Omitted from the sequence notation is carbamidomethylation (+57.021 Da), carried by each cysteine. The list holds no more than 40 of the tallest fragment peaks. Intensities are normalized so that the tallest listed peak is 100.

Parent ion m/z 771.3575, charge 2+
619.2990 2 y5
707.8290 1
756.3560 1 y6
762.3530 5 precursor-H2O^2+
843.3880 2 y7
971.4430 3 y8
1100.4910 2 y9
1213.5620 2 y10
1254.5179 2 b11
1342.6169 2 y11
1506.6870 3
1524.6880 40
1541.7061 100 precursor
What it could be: {"QAELEQSHTDDLR": "90%"}
Monoisotopic mass: 1540.7118 Da
Precursor mass error: -7.3 ppm
Bonds covered: 8 of 12
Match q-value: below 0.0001
Protein: Uncharacterized protein (PDIGIT_LOCUS4824, A0A9W4XNP3)
Measured neutral mass: 1540.700 Da
Stretches of unproven order: Q1-A2, T9-D11, L12-R13

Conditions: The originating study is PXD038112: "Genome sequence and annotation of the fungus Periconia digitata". Sample species: Periconia digitata. Experimental condition: strain: Y3 (CNCM I-4278); material: mycelium. The proteins were cleaved with trypsin. MS used: timsTOF Pro.